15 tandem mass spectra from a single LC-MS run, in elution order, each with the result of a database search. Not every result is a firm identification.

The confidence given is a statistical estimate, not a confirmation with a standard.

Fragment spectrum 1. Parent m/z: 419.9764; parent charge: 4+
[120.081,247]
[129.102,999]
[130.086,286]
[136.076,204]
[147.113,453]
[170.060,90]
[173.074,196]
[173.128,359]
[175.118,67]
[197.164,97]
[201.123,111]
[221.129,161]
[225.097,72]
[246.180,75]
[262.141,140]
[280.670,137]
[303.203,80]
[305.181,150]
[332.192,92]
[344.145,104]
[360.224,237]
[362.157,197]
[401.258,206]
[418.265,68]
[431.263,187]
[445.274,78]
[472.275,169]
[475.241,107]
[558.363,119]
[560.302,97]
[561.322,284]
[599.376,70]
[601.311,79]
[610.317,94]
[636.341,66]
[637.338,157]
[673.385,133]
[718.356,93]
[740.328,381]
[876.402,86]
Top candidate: KLSEGT[-18.0106]DYKLEAGGVK
Est. probability: 40%
Also possible: KLSEGTD[-18.0106]YKLEAGGVK (35%); KLSE[-18.0106]GTDYKLEAGGVK (5%); KLS[-18.0106]EGTDYKLEAGGVK (5%)
The fragments leave the site open.
Protein: Gliding motility protein GldM (CJ263_10915, A0A223V5I6)
Labelled peaks (best match):
[120.081,247] = ?
[129.102,999] = y1-H2O
[130.086,286] = y1-NH3
[136.076,204] = immonium Y
[147.113,453] = y1
[170.060,90] = ?
[173.074,196] = ?
[173.128,359] = ?
[175.118,67] = ?
[197.164,97] = ?
[201.123,111] = ?
[221.129,161] = ?
[225.097,72] = ?
[246.180,75] = y2
[262.141,140] = ?
[280.670,137] = ?
[303.203,80] = y3
[305.181,150] = ?
[332.192,92] = ?
[344.145,104] = ?
[360.224,237] = y4
[362.157,197] = ?
[401.258,206] = ?
[418.265,68] = ?
[431.263,187] = y5
[445.274,78] = ?
[472.275,169] = ?
[475.241,107] = ?
[558.363,119] = ?
[560.302,97] = y6
[561.322,284] = ?
[599.376,70] = ?
[601.311,79] = y12-H2O++
[610.317,94] = y12++
[636.341,66] = ?
[637.338,157] = ?
[673.385,133] = y7
[718.356,93] = y14++
[740.328,381] = ?
[876.402,86] = b8

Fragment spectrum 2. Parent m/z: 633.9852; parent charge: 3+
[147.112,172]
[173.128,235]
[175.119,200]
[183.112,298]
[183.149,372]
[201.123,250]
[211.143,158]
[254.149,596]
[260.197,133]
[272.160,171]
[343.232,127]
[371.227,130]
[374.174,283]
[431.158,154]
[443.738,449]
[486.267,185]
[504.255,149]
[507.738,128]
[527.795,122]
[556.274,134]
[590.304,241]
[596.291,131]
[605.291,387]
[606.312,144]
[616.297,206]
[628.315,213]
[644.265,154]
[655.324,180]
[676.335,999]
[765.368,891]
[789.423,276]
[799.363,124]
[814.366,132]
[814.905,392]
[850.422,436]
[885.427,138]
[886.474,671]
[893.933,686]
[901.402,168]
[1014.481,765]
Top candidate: LSAVGYGESKPIATNNTR, carrying a sodium ion in place of a proton (+21.982 Da) at an undetermined site
Est. probability: 90%
Labelled peaks:
[147.112,172] = ?
[173.128,235] = a2
[175.119,200] = y1
[183.112,298] = b2-H2O
[183.149,372] = internal PI-CO
[201.123,250] = b2
[211.143,158] = internal PI
[254.149,596] = b3-H2O
[260.197,133] = ?
[272.160,171] = b3
[343.232,127] = a4
[371.227,130] = b4
[374.174,283] = ?
[431.158,154] = ?
[443.738,449] = y8++
[486.267,185] = ?
[504.255,149] = y4
[507.738,128] = b10++
[527.795,122] = ?
[556.274,134] = b11++
[590.304,241] = ?
[596.291,131] = y17+++
[605.291,387] = y5
[606.312,144] = ?
[616.297,206] = ?
[628.315,213] = prec-NH3+++
[644.265,154] = ?
[655.324,180] = y12++
[676.335,999] = y6
[765.368,891] = y14++
[789.423,276] = y7
[799.363,124] = b8
[814.366,132] = ?
[814.905,392] = y15++
[850.422,436] = y16++
[885.427,138] = y17-NH3++
[886.474,671] = y8
[893.933,686] = y17++
[901.402,168] = ?
[1014.481,765] = b10

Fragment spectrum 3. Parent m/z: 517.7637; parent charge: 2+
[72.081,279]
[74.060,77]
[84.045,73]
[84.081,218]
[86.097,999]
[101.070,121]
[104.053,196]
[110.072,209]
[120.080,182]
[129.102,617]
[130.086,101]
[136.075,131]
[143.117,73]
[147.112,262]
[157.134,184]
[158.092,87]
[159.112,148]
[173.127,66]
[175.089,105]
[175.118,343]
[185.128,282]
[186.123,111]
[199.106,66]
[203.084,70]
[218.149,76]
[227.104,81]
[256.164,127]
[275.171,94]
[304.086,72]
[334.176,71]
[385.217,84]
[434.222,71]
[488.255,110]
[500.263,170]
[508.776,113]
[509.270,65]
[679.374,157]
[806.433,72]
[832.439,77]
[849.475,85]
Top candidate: MADVALN[+0.9840]TAK
Est. probability: 70%
Labelled peaks:
[72.081,279] = immonium V
[74.060,77] = immonium T
[84.045,73] = ?
[84.081,218] = immonium K-NH3
[86.097,999] = immonium L/I
[101.070,121] = ?
[104.053,196] = immonium M
[110.072,209] = ?
[120.080,182] = ?
[129.102,617] = y1-H2O
[130.086,101] = y1-NH3
[136.075,131] = ?
[143.117,73] = ?
[147.112,262] = y1
[157.134,184] = ?
[158.092,87] = ?
[159.112,148] = ?
[173.127,66] = ?
[175.089,105] = a2
[175.118,343] = ?
[185.128,282] = ?
[186.123,111] = ?
[199.106,66] = ?
[203.084,70] = b2
[218.149,76] = y2
[227.104,81] = ?
[256.164,127] = ?
[275.171,94] = ?
[304.086,72] = ?
[334.176,71] = ?
[385.217,84] = ?
[434.222,71] = y4
[488.255,110] = ?
[500.263,170] = ?
[508.776,113] = ?
[509.270,65] = ?
[679.374,157] = ?
[806.433,72] = ?
[832.439,77] = y8
[849.475,85] = ?

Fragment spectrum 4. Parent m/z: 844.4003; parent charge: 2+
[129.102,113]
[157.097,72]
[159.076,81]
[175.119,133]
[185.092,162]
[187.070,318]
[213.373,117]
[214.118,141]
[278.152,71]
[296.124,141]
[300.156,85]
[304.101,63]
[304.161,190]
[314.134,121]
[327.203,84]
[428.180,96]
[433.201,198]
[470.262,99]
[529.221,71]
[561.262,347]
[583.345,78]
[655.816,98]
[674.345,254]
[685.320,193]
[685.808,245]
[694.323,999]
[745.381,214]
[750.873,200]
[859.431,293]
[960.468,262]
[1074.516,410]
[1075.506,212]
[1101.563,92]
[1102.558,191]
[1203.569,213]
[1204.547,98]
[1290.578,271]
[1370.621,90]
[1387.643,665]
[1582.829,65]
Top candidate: GELPSENTNAIQEER via the M+1 peak
Est. probability: 99%
Calculated monoisotopic mass: 1685.7857 Da | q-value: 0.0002
Labelled peaks:
[129.102,113] = ?
[157.097,72] = internal PS-CO
[159.076,81] = a2
[175.119,133] = y1
[185.092,162] = internal PS
[187.070,318] = b2
[213.373,117] = ?
[214.118,141] = ?
[278.152,71] = ?
[296.124,141] = internal PSE-H2O
[300.156,85] = b3
[304.101,63] = ?
[304.161,190] = y2
[314.134,121] = internal PSE
[327.203,84] = ?
[428.180,96] = internal PSEN
[433.201,198] = y3
[470.262,99] = ?
[529.221,71] = internal PSENT
[561.262,347] = y4
[583.345,78] = ?
[655.816,98] = ?
[674.345,254] = y5
[685.320,193] = y12-H2O++
[685.808,245] = y12-NH3++
[694.323,999] = y12++
[745.381,214] = y6
[750.873,200] = y13++
[859.431,293] = y7
[960.468,262] = y8
[1074.516,410] = y9
[1075.506,212] = ?
[1101.563,92] = ?
[1102.558,191] = ?
[1203.569,213] = y10
[1204.547,98] = ?
[1290.578,271] = y11
[1370.621,90] = y12-NH3
[1387.643,665] = y12
[1582.829,65] = ?

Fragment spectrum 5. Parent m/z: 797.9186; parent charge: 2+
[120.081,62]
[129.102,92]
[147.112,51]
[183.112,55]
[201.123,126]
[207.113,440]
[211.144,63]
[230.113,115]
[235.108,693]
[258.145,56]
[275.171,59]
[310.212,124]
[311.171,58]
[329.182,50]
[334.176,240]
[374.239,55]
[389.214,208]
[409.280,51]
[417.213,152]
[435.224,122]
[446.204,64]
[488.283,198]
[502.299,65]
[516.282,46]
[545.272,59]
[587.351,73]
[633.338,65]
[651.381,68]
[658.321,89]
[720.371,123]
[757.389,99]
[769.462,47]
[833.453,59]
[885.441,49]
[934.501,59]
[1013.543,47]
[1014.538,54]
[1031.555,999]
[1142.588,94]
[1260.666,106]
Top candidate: SFVTQPTLSMQVQK via the M+1 peak
Est. probability: 99%
Calculated monoisotopic mass: 1592.8232 Da | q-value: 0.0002
Labelled peaks:
[120.081,62] = immonium F
[129.102,92] = y1-H2O
[147.112,51] = y1
[183.112,55] = internal VT-H2O
[201.123,126] = internal VT
[207.113,440] = a2
[211.144,63] = ?
[230.113,115] = internal TQ
[235.108,693] = b2
[258.145,56] = y2-NH3
[275.171,59] = y2
[310.212,124] = ?
[311.171,58] = internal VTQ-H2O
[329.182,50] = internal VTQ
[334.176,240] = b3
[374.239,55] = y3
[389.214,208] = ?
[409.280,51] = ?
[417.213,152] = b4-H2O
[435.224,122] = b4
[446.204,64] = internal SMQV
[488.283,198] = ?
[502.299,65] = y4
[516.282,46] = y9++
[545.272,59] = b5-H2O
[587.351,73] = ?
[633.338,65] = y5
[651.381,68] = ?
[658.321,89] = internal PTLSMQ
[720.371,123] = y6
[757.389,99] = ?
[769.462,47] = ?
[833.453,59] = y7
[885.441,49] = ?
[934.501,59] = y8
[1013.543,47] = y9-H2O
[1014.538,54] = y9-H2O iso1
[1031.555,999] = y9
[1142.588,94] = y10-NH3
[1260.666,106] = y11

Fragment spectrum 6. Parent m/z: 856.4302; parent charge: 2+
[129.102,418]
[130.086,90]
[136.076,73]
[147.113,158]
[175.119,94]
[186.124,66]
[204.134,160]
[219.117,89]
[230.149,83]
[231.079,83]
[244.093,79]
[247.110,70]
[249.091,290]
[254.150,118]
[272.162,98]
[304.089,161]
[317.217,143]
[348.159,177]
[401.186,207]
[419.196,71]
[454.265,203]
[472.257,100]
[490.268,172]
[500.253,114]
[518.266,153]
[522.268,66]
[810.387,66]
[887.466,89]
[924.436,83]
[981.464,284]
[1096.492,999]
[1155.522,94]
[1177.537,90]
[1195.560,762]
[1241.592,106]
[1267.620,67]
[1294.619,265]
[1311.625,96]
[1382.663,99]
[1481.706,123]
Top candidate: GLTMIVN[+0.9840]GNTNDYLGK via the M+1 peak
Est. probability: 90%
Calculated monoisotopic mass: 1709.8294 Da
Labelled peaks:
[129.102,418] = y1-H2O
[130.086,90] = y1-NH3
[136.076,73] = immonium Y
[147.113,158] = y1
[175.119,94] = ?
[186.124,66] = y2-H2O
[204.134,160] = y2
[219.117,89] = ?
[230.149,83] = ?
[231.079,83] = ?
[244.093,79] = ?
[247.110,70] = ?
[249.091,290] = ?
[254.150,118] = b3-H2O
[272.162,98] = b3
[304.089,161] = ?
[317.217,143] = y3
[348.159,177] = ?
[401.186,207] = ?
[419.196,71] = ?
[454.265,203] = ?
[472.257,100] = ?
[490.268,172] = ?
[500.253,114] = ?
[518.266,153] = ?
[522.268,66] = ?
[810.387,66] = y7
[887.466,89] = ?
[924.436,83] = y8
[981.464,284] = y9
[1096.492,999] = y10
[1155.522,94] = ?
[1177.537,90] = y11-H2O
[1195.560,762] = y11
[1241.592,106] = ?
[1267.620,67] = ?
[1294.619,265] = ?
[1311.625,96] = ?
[1382.663,99] = ?
[1481.706,123] = ?

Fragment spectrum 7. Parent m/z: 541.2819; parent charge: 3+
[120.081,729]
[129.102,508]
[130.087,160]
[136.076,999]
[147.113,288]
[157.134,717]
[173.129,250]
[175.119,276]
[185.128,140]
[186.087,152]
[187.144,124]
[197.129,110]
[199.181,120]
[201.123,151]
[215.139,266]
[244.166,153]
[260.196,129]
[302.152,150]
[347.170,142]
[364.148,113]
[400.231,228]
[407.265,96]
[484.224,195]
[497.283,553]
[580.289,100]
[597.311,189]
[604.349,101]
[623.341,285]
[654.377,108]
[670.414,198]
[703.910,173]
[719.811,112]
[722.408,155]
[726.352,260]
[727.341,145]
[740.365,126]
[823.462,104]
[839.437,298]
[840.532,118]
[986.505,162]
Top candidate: KYSFSNATVTDFLK via the M+1 peak
Est. probability: 99%
Calculated monoisotopic mass: 1619.8195 Da | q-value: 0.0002
Labelled peaks:
[120.081,729] = immonium F
[129.102,508] = y1-H2O
[130.087,160] = y1-NH3
[136.076,999] = immonium Y
[147.113,288] = y1
[157.134,717] = ?
[173.129,250] = ?
[175.119,276] = ?
[185.128,140] = ?
[186.087,152] = ?
[187.144,124] = ?
[197.129,110] = ?
[199.181,120] = ?
[201.123,151] = ?
[215.139,266] = ?
[244.166,153] = ?
[260.196,129] = y2
[302.152,150] = ?
[347.170,142] = ?
[364.148,113] = internal TDF
[400.231,228] = ?
[407.265,96] = y3
[484.224,195] = ?
[497.283,553] = ?
[580.289,100] = ?
[597.311,189] = ?
[604.349,101] = ?
[623.341,285] = y5
[654.377,108] = ?
[670.414,198] = ?
[703.910,173] = ?
[719.811,112] = ?
[722.408,155] = y6
[726.352,260] = ?
[727.341,145] = b6
[740.365,126] = ?
[823.462,104] = y7
[839.437,298] = ?
[840.532,118] = ?
[986.505,162] = ?

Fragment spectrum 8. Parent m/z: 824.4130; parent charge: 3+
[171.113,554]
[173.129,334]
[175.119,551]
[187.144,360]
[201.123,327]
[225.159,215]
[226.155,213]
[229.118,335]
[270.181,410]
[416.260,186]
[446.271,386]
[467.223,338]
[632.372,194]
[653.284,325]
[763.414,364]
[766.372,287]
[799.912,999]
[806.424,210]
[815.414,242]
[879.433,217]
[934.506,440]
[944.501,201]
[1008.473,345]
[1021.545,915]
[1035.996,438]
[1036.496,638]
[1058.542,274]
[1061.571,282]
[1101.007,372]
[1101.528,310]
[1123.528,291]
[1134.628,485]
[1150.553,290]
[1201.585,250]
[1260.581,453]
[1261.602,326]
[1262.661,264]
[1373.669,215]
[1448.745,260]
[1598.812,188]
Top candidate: GIVEGWNDPKLHDELIADYER via the M+2 peak
Est. probability: 60%
Also possible: GIVEGWN[+0.9840]DPKLHDELIADYER via the M+1 peak (40%)
A deamidated peptide is hard to tell from a heavier isotope of the unmodified one.
Labelled peaks (best match):
[171.113,554] = b2
[173.129,334] = ?
[175.119,551] = y1
[187.144,360] = ?
[201.123,327] = ?
[225.159,215] = ?
[226.155,213] = ?
[229.118,335] = ?
[270.181,410] = b3
[416.260,186] = ?
[446.271,386] = ?
[467.223,338] = y3
[632.372,194] = ?
[653.284,325] = y5
[763.414,364] = ?
[766.372,287] = y6
[799.912,999] = y13++
[806.424,210] = ?
[815.414,242] = ?
[879.433,217] = ?
[934.506,440] = ?
[944.501,201] = ?
[1008.473,345] = ?
[1021.545,915] = ?
[1035.996,438] = y17++
[1036.496,638] = y17++ iso1
[1058.542,274] = ?
[1061.571,282] = ?
[1101.007,372] = ?
[1101.528,310] = ?
[1123.528,291] = y9
[1134.628,485] = ?
[1150.553,290] = ?
[1201.585,250] = ?
[1260.581,453] = y10
[1261.602,326] = ?
[1262.661,264] = ?
[1373.669,215] = y11
[1448.745,260] = ?
[1598.812,188] = y13

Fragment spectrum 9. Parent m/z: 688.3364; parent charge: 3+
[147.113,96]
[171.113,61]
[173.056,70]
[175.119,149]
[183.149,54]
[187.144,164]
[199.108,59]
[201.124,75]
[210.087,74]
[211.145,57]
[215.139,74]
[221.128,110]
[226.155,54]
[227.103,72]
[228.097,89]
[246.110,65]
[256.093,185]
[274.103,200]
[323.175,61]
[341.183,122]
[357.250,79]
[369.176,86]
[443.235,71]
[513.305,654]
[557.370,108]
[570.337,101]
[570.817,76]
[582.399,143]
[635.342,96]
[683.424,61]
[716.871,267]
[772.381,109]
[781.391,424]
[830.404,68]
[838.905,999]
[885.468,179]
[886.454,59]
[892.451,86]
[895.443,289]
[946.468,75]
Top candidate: N[+0.9840]GTLDEYEDWRLPVAQR
Est. probability: 98%
Calculated monoisotopic mass: 2061.9756 Da | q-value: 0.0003
Labelled peaks:
[147.113,96] = ?
[171.113,61] = internal VA
[173.056,70] = b2
[175.119,149] = y1
[183.149,54] = internal LP-CO
[187.144,164] = internal TL-CO
[199.108,59] = ?
[201.124,75] = ?
[210.087,74] = ?
[211.145,57] = internal LP
[215.139,74] = internal TL
[221.128,110] = ?
[226.155,54] = ?
[227.103,72] = ?
[228.097,89] = ?
[246.110,65] = a3
[256.093,185] = b3-H2O
[274.103,200] = b3
[323.175,61] = ?
[341.183,122] = ?
[357.250,79] = ?
[369.176,86] = b4-H2O
[443.235,71] = ?
[513.305,654] = y8++
[557.370,108] = ?
[570.337,101] = y5
[570.817,76] = y9++
[582.399,143] = ?
[635.342,96] = y10++
[683.424,61] = y6
[716.871,267] = y11++
[772.381,109] = y12-H2O++
[781.391,424] = y12++
[830.404,68] = ?
[838.905,999] = y13++
[885.468,179] = ?
[886.454,59] = ?
[892.451,86] = ?
[895.443,289] = y14++
[946.468,75] = ?

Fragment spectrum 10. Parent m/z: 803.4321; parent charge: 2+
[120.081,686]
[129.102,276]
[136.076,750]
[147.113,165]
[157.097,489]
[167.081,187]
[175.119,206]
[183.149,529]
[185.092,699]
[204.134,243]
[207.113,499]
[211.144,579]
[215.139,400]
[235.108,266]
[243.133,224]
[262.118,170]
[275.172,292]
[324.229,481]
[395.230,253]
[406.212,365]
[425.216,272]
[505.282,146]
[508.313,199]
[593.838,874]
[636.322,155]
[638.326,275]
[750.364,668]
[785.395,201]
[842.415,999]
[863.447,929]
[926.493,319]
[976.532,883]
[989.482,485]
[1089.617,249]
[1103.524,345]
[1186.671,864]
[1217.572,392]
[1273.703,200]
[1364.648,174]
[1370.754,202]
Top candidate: YAPSPLLINMVMAGK via the M+1 peak
Est. probability: 99%
Calculated monoisotopic mass: 1603.8466 Da | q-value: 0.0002 | Protein: 3-hydroxybutyryl-CoA dehydrogenase (SAMN05192545_1173, A0ABY0UAQ8)
Labelled peaks:
[120.081,686] = ?
[129.102,276] = y1-H2O
[136.076,750] = immonium Y
[147.113,165] = y1
[157.097,489] = internal PS-CO
[167.081,187] = internal PS-H2O
[175.119,206] = ?
[183.149,529] = internal PL-CO
[185.092,699] = internal PS
[204.134,243] = y2
[207.113,499] = a2
[211.144,579] = internal PL
[215.139,400] = ?
[235.108,266] = b2
[243.133,224] = ?
[262.118,170] = ?
[275.172,292] = y3
[324.229,481] = internal PLL
[395.230,253] = internal PSPL
[406.212,365] = y4
[425.216,272] = ?
[505.282,146] = y5
[508.313,199] = internal PSPLL
[593.838,874] = y11++
[636.322,155] = y6
[638.326,275] = ?
[750.364,668] = y7
[785.395,201] = ?
[842.415,999] = ?
[863.447,929] = y8
[926.493,319] = ?
[976.532,883] = y9
[989.482,485] = ?
[1089.617,249] = y10
[1103.524,345] = ?
[1186.671,864] = y11
[1217.572,392] = ?
[1273.703,200] = y12
[1364.648,174] = ?
[1370.754,202] = y13

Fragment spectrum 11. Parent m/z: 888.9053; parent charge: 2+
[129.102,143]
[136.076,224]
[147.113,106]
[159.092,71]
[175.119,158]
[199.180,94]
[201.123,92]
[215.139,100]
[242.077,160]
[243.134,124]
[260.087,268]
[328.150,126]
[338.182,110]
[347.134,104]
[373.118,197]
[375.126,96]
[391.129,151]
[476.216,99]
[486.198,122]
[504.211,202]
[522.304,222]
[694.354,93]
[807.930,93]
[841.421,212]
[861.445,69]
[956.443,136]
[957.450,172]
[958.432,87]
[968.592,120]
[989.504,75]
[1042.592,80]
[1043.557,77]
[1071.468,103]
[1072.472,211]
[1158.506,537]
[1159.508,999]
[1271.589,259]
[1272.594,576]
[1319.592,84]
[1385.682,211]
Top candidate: DGSMLISDDFGDAIYR via the M+2 peak
Est. probability: 99%
Calculated monoisotopic mass: 1773.7880 Da | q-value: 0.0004
Labelled peaks:
[129.102,143] = ?
[136.076,224] = immonium Y
[147.113,106] = ?
[159.092,71] = ?
[175.119,158] = y1
[199.180,94] = ?
[201.123,92] = internal IS
[215.139,100] = ?
[242.077,160] = b3-H2O
[243.134,124] = ?
[260.087,268] = b3
[328.150,126] = ?
[338.182,110] = y2
[347.134,104] = ?
[373.118,197] = b4-H2O
[375.126,96] = ?
[391.129,151] = b4
[476.216,99] = a5
[486.198,122] = b5-H2O
[504.211,202] = b5
[522.304,222] = y4
[694.354,93] = y6
[807.930,93] = ?
[841.421,212] = y7
[861.445,69] = ?
[956.443,136] = y8
[957.450,172] = y8 iso1
[958.432,87] = ?
[968.592,120] = ?
[989.504,75] = ?
[1042.592,80] = ?
[1043.557,77] = ?
[1071.468,103] = y9
[1072.472,211] = y9 iso1
[1158.506,537] = y10
[1159.508,999] = y10 iso1
[1271.589,259] = y11
[1272.594,576] = y11 iso1
[1319.592,84] = ?
[1385.682,211] = ?

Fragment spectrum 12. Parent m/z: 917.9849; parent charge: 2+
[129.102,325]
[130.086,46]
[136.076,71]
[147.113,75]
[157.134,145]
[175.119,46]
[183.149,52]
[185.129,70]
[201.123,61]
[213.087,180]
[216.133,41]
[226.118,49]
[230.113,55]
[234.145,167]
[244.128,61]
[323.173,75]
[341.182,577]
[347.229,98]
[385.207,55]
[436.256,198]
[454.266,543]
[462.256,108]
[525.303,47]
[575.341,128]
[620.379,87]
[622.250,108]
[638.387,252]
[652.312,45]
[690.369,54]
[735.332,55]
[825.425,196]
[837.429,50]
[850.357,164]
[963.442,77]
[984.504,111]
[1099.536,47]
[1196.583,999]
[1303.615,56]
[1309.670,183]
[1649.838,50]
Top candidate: ALPDKLPDFFDIDISK via the M+1 peak
Est. probability: 99%
Calculated monoisotopic mass: 1832.9560 Da | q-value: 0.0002
Labelled peaks:
[129.102,325] = y1-H2O
[130.086,46] = y1-NH3
[136.076,71] = ?
[147.113,75] = y1
[157.134,145] = a2
[175.119,46] = ?
[183.149,52] = ?
[185.129,70] = b2
[201.123,61] = internal IS
[213.087,180] = internal PD
[216.133,41] = y2-H2O
[226.118,49] = ?
[230.113,55] = ?
[234.145,167] = y2
[244.128,61] = internal DK
[323.173,75] = ?
[341.182,577] = internal PDK
[347.229,98] = y3
[385.207,55] = ?
[436.256,198] = ?
[454.266,543] = internal LPDK
[462.256,108] = y4
[525.303,47] = b5
[575.341,128] = y5
[620.379,87] = b6-H2O
[622.250,108] = internal PDFFD
[638.387,252] = b6
[652.312,45] = ?
[690.369,54] = y6
[735.332,55] = internal PDFFDI
[825.425,196] = y14++
[837.429,50] = y7
[850.357,164] = ?
[963.442,77] = ?
[984.504,111] = y8
[1099.536,47] = y9
[1196.583,999] = y10
[1303.615,56] = ?
[1309.670,183] = y11
[1649.838,50] = y14

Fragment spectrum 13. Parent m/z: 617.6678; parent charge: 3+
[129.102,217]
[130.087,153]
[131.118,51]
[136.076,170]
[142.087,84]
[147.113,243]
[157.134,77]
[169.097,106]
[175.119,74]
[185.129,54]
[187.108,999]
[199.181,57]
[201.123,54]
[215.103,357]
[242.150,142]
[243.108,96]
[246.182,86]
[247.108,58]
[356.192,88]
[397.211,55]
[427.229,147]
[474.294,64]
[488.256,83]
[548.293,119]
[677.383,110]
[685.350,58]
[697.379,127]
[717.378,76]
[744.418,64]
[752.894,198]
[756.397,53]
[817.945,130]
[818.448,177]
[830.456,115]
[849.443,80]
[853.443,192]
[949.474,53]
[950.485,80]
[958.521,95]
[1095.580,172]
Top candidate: DVLQNAIHQIQDDLVK via the M+2 peak
Est. probability: 99%
Calculated monoisotopic mass: 1847.9741 Da | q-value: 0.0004 | Protein: UvrABC system protein B (uvrB, A0A223V0T3)
Labelled peaks:
[129.102,217] = y1-H2O
[130.087,153] = y1-NH3
[131.118,51] = ?
[136.076,170] = ?
[142.087,84] = ?
[147.113,243] = y1
[157.134,77] = internal AI-CO
[169.097,106] = ?
[175.119,74] = ?
[185.129,54] = internal AI
[187.108,999] = a2
[199.181,57] = ?
[201.123,54] = ?
[215.103,357] = b2
[242.150,142] = internal LQ
[243.108,96] = internal QN
[246.182,86] = y2
[247.108,58] = ?
[356.192,88] = internal LQN
[397.211,55] = ?
[427.229,147] = internal LQNA
[474.294,64] = y4
[488.256,83] = ?
[548.293,119] = y9++
[677.383,110] = ?
[685.350,58] = ?
[697.379,127] = y12++
[717.378,76] = y6
[744.418,64] = ?
[752.894,198] = y13-NH3++
[756.397,53] = ?
[817.945,130] = y14++
[818.448,177] = y14++ iso1
[830.456,115] = y7
[849.443,80] = ?
[853.443,192] = ?
[949.474,53] = ?
[950.485,80] = ?
[958.521,95] = y8
[1095.580,172] = y9

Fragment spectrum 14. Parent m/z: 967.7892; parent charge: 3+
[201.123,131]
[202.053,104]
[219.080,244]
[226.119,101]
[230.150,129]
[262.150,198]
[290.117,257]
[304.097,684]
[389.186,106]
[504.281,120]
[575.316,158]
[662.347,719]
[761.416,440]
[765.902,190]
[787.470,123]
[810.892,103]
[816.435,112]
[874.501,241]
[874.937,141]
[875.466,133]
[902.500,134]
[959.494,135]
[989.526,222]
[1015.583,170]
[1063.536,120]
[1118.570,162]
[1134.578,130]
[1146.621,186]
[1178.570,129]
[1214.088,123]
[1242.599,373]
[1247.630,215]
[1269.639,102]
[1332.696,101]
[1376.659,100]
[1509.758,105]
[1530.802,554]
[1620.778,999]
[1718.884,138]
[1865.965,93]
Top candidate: GMDLGADDYLTKPFEEEDLVSAIESR via the M+1 peak
Est. probability: 99%
Calculated monoisotopic mass: 2899.3433 Da | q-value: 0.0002
Labelled peaks:
[201.123,131] = ?
[202.053,104] = ?
[219.080,244] = ?
[226.119,101] = ?
[230.150,129] = internal TK
[262.150,198] = y2
[290.117,257] = ?
[304.097,684] = b3
[389.186,106] = ?
[504.281,120] = y4
[575.316,158] = y5
[662.347,719] = y6
[761.416,440] = y7
[765.902,190] = ?
[787.470,123] = ?
[810.892,103] = y14++
[816.435,112] = ?
[874.501,241] = y8
[874.937,141] = y15++
[875.466,133] = ?
[902.500,134] = ?
[959.494,135] = ?
[989.526,222] = y9
[1015.583,170] = ?
[1063.536,120] = y18++
[1118.570,162] = y10
[1134.578,130] = ?
[1146.621,186] = ?
[1178.570,129] = y20++
[1214.088,123] = y21++
[1242.599,373] = y22++
[1247.630,215] = ?
[1269.639,102] = ?
[1332.696,101] = ?
[1376.659,100] = y12
[1509.758,105] = ?
[1530.802,554] = ?
[1620.778,999] = y14
[1718.884,138] = ?
[1865.965,93] = ?

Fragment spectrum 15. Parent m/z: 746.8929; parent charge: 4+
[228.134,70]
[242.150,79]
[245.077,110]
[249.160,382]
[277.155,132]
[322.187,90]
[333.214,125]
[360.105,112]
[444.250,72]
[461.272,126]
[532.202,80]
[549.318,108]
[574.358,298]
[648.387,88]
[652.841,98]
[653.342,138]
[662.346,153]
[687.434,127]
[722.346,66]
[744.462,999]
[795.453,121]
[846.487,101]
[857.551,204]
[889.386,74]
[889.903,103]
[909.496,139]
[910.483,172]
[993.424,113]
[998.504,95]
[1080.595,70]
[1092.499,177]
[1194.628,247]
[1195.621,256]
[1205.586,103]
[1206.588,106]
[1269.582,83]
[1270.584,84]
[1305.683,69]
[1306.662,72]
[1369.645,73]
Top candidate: YLPDGFDKDAFVLGGVDEDAIGILQSVK via the M+3 peak
Est. probability: 90%
Calculated monoisotopic mass: 2980.5070 Da | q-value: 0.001
Labelled peaks:
[228.134,70] = internal LGG
[242.150,79] = internal LQ
[245.077,110] = internal DE
[249.160,382] = a2
[277.155,132] = b2
[322.187,90] = ?
[333.214,125] = y3
[360.105,112] = internal DED
[444.250,72] = y4-NH3
[461.272,126] = y4
[532.202,80] = internal PDGFD
[549.318,108] = ?
[574.358,298] = y5
[648.387,88] = ?
[652.841,98] = ?
[653.342,138] = ?
[662.346,153] = ?
[687.434,127] = ?
[722.346,66] = ?
[744.462,999] = y7
[795.453,121] = ?
[846.487,101] = ?
[857.551,204] = y8
[889.386,74] = ?
[889.903,103] = ?
[909.496,139] = ?
[910.483,172] = ?
[993.424,113] = ?
[998.504,95] = ?
[1080.595,70] = ?
[1092.499,177] = ?
[1194.628,247] = ?
[1195.621,256] = ?
[1205.586,103] = ?
[1206.588,106] = ?
[1269.582,83] = b11
[1270.584,84] = b11 iso1
[1305.683,69] = ?
[1306.662,72] = ?
[1369.645,73] = ?

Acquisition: Sampled organism(s): Maribacter sp. MAR_2009_72. Conditions of this sample: strain: MAR_2009_72 (DSM 29384); material: cells; medium: HaHa_100V with 0.3 g/L casamino acids; treatment: galactose; dose: 2 g/L; time: harvest at OD600 0.25. The proteins underwent trypsin digestion. Spectra were recorded on Q Exactive HF using HCD fragmentation.